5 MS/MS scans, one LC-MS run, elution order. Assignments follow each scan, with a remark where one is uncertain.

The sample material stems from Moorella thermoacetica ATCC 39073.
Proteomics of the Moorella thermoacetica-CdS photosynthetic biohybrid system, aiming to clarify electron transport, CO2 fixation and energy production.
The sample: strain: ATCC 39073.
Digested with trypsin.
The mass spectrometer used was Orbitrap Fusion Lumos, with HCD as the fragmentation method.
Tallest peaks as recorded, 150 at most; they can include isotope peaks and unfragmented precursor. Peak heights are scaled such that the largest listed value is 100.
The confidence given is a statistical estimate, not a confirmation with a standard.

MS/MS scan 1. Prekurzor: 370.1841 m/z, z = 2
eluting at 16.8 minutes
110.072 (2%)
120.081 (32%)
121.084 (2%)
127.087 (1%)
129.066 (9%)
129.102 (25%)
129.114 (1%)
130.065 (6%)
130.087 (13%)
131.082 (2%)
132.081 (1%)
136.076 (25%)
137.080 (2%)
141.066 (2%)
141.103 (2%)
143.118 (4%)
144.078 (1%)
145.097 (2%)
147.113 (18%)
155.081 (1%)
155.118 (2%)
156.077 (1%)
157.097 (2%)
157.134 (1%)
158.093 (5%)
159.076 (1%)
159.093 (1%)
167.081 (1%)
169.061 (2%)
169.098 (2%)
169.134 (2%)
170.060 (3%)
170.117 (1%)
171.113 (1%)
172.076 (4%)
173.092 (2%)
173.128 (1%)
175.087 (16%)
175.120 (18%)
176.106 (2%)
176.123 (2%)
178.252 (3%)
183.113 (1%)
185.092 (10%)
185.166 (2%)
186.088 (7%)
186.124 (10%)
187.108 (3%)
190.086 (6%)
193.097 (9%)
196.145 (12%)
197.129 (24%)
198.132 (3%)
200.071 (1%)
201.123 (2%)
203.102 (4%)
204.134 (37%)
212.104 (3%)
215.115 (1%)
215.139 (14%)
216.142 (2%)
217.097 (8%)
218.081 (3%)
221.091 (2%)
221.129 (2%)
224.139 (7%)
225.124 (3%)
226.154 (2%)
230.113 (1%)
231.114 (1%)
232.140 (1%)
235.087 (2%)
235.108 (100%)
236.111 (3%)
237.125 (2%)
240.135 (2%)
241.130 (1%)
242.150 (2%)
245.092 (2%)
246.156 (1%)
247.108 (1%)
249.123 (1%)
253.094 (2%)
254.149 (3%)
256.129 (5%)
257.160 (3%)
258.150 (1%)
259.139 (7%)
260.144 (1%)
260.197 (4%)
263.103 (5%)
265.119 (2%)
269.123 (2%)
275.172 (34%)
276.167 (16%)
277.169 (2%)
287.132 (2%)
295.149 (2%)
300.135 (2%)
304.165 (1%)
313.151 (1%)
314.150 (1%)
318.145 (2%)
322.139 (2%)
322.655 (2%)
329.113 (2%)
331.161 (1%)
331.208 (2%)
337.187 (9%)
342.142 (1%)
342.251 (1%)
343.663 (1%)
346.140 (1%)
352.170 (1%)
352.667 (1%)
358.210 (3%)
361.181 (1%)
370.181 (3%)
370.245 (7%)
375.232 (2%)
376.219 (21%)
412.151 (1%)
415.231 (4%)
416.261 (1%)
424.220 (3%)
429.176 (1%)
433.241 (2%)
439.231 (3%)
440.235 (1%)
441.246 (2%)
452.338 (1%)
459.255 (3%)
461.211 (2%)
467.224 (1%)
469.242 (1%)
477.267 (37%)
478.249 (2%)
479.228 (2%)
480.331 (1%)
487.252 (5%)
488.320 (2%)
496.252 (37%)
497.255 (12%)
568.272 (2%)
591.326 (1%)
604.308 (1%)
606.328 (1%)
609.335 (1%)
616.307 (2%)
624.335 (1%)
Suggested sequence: DFTTAGK, probability 90%
Marked peaks: 120.081 imm F; 121.084 imm F isotope; 129.066 int AG; 129.102 y1-H2O; 130.087 y1-NH3; 145.097 int TA-CO; 147.113 y1; 155.081 int TA-H2O; 173.092 int TA; 185.092 int TT-H2O; 186.124 y2-H2O; 187.108 y2-NH3; 203.102 int TT; 204.134 y2; 212.104 int TAG-H2O; 221.129 int FT-CO; 230.113 int TAG; 231.114 int FT-H2O; 235.108 a2; 236.111 a2 isotope; 245.092 b2-H2O; 249.123 int FT; 257.160 y3-H2O; 263.103 b2; 275.172 y3; 331.161 int TTAG; 346.140 b3-H2O; 358.210 y4-H2O; 361.181 prec-H2O^2; 376.219 y4; 459.255 y5-H2O; 477.267 y5; 606.328 y6-H2O; 624.335 y6

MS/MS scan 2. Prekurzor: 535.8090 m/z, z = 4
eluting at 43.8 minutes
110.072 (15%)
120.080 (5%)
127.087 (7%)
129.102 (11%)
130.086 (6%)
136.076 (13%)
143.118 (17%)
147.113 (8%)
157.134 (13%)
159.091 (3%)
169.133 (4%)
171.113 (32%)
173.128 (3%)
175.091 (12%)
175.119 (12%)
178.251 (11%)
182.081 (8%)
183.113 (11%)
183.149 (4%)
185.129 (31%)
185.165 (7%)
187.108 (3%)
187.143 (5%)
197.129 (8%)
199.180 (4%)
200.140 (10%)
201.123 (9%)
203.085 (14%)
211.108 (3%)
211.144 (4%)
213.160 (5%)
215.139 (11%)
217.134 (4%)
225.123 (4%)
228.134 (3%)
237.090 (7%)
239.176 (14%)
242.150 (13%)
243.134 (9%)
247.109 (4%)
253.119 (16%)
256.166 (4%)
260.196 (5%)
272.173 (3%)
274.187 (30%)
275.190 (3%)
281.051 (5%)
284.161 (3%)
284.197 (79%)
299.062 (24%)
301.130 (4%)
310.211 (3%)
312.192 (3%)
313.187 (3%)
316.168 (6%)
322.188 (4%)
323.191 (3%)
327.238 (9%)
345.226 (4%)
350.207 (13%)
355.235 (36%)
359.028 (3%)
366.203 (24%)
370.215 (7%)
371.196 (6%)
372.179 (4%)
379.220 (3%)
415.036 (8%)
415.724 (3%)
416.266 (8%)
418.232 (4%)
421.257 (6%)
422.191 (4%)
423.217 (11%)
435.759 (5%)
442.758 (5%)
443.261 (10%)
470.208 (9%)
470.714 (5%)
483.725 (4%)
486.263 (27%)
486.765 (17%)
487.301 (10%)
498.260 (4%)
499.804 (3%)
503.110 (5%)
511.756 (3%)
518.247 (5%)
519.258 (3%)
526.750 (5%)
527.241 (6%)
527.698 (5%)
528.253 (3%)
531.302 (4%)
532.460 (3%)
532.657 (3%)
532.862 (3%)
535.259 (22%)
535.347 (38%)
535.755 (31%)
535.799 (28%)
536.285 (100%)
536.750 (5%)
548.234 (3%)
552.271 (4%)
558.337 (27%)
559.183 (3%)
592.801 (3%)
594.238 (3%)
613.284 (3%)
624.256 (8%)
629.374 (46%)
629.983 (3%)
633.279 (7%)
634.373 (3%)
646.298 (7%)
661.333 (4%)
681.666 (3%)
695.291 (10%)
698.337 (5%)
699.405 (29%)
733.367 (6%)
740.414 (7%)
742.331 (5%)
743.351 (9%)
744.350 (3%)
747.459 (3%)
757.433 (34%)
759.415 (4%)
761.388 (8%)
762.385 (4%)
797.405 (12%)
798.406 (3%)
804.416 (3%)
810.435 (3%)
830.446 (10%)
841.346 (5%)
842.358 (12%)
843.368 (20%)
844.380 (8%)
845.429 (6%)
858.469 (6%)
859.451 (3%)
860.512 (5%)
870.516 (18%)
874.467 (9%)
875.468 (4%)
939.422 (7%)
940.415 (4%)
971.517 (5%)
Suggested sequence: none found
Part of the spectrum fits: AMLQAAAAAVR (2+, m/z 536.80): 175.119 y1; 203.085 b2; 274.187 y2; 316.168 b3; 345.226 y3; 487.301 y5; 558.337 y6; 629.374 y7; 757.433 y8; 870.516 y9

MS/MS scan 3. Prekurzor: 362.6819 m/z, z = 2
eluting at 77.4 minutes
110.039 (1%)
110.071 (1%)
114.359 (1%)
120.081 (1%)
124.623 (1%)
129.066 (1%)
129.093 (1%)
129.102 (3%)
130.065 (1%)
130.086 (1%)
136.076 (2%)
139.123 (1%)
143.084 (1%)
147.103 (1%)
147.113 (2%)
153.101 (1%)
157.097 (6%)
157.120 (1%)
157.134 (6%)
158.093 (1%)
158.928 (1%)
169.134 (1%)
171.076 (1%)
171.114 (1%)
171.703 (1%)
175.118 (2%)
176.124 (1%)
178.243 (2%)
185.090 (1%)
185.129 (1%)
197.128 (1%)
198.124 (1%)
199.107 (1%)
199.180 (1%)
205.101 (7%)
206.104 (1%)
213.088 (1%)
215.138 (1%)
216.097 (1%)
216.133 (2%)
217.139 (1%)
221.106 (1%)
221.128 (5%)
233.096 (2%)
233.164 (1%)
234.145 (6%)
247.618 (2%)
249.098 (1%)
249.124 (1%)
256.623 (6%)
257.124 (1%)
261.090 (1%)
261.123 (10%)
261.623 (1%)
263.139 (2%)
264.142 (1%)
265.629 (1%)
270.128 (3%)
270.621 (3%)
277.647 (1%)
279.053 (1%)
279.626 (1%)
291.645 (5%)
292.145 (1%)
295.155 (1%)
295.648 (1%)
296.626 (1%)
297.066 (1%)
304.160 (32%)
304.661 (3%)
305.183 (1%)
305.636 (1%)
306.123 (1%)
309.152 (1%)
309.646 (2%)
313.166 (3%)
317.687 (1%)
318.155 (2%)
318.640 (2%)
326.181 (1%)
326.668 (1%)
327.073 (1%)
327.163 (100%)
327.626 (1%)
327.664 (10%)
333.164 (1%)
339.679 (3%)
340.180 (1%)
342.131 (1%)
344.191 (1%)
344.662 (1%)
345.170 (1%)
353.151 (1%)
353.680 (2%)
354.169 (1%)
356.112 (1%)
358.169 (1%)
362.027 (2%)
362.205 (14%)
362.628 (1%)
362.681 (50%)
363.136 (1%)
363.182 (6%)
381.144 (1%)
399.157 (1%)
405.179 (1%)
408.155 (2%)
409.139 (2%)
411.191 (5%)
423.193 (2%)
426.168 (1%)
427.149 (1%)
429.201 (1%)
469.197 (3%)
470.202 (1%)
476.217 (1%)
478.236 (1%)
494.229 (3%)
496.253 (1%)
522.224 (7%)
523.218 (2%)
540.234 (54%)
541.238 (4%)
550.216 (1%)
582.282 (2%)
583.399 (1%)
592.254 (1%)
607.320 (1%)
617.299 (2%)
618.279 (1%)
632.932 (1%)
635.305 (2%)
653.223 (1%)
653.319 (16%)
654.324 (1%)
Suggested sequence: unknown

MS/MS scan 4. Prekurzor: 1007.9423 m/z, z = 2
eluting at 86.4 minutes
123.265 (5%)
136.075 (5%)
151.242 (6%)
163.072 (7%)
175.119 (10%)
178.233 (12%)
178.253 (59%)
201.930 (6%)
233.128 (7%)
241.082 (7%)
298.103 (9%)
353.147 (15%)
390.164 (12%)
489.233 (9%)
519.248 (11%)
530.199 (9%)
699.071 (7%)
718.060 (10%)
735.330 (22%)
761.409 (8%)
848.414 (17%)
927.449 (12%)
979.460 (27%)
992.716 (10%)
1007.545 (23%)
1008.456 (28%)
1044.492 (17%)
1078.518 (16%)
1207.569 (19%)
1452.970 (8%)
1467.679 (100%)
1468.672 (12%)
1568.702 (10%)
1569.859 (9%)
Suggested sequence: EEGMTPYEVMLSESQER, probability 99%
Marked peaks: 136.075 imm Y; 175.119 y1; 241.082 b2-H2O; 298.103 b3-H2O; 390.164 int PYE; 489.233 int PYEV; 519.248 y4; 530.199 b5-H2O; 735.330 y6; 848.414 y7; 979.460 y8; 1078.518 y9; 1207.569 y10; 1467.679 y12; 1468.672 y12 isotope; 1568.702 y13

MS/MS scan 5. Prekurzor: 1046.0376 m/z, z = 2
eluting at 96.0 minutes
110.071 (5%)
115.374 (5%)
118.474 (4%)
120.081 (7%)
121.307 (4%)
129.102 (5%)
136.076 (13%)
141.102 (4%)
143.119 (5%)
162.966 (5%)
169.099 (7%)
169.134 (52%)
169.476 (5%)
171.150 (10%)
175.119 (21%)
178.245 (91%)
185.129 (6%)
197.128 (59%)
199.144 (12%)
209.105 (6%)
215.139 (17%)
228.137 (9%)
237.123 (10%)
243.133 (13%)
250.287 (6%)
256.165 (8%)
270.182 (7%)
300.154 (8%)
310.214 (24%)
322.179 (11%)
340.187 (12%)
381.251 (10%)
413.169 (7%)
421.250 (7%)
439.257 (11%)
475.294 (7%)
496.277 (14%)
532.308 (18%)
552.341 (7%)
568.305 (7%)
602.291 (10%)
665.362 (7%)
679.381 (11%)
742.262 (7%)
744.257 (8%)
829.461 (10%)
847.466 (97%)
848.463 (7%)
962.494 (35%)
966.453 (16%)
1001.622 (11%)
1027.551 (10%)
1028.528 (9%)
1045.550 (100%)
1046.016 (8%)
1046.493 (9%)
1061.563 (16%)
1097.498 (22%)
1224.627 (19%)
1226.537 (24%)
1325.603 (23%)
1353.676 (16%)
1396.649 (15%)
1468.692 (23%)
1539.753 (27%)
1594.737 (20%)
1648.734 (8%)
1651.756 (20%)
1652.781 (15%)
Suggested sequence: EIPVIADEYVDPAFGTGAVK, probability 99%
Marked peaks: 120.081 imm F; 129.102 y1-H2O; 136.076 imm Y; 215.139 a2; 228.137 int GAV; 243.133 b2; 300.154 int IAD; 310.214 int IPV; 322.179 b3-H2O; 340.187 b3; 381.251 int PVIA; 421.250 b4-H2O; 439.257 b4; 475.294 y5; 496.277 int PVIAD; 532.308 y6; 552.341 b5; 679.381 y7; 829.461 y9-H2O; 847.466 y9; 848.463 y9 isotope; 962.494 y10; 1061.563 y11; 1224.627 y12; 1353.676 y13; 1468.692 y14; 1539.753 y15
Further peaks fit a co-eluting peptide: VVLGAGPTAVEMGDETELFR (2+, m/z 1046.03): 175.119 y1; 199.144 b2; 665.362 y5; 966.453 y8; 1097.498 y9; 1226.537 y10; 1325.603 y11; 1396.649 y12; 1594.737 y14; 1651.756 y15